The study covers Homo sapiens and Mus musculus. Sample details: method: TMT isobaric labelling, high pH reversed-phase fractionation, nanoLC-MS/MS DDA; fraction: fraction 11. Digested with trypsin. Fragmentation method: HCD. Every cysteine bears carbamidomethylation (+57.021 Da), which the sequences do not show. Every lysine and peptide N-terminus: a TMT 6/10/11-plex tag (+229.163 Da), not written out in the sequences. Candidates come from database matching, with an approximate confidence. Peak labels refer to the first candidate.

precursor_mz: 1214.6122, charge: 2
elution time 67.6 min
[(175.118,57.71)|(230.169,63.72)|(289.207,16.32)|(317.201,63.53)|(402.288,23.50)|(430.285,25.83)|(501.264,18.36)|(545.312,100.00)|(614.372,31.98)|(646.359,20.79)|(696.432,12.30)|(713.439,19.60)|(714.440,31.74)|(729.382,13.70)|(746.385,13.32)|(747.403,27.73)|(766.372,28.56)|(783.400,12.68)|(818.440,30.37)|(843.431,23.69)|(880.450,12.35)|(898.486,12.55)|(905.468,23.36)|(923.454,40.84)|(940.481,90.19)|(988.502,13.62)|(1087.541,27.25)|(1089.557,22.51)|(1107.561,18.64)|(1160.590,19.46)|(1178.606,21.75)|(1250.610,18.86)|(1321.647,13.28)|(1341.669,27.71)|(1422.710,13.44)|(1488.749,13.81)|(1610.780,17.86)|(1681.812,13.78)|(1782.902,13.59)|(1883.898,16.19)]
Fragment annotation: y1 = 175.118 | whole tag = 230.169 | a1 = 289.207 | b1 = 317.201 | a2 = 402.288 | b2 = 430.285 | b3 = 545.312 | b4 = 646.359 | y7 = 746.385 | b5 = 747.403 | b6 = 818.440 | y8 = 843.431 | b7 = 905.468 | y9-NH3 = 923.454 | y9 = 940.481 | b8-H2O = 988.502 | y10 = 1087.541 | b9-H2O = 1089.557 | b9 = 1107.561 | b10-H2O = 1160.590 | b10 = 1178.606 | y11 = 1250.610 | y12 = 1321.647 | b11 = 1341.669 | y13 = 1422.710 | b12 = 1488.749 | y15 = 1610.780 | y16 = 1681.812 | y18 = 1883.898
Potential peptides:
#1 SLDTTASTTAYFPPGATLNDR (prob. 99%)
Chemical formula: C103[13C]4H167N26[15N]O37
Precursor mass error: -0.9 ppm
Residues whose order the peaks leave open: G15-D20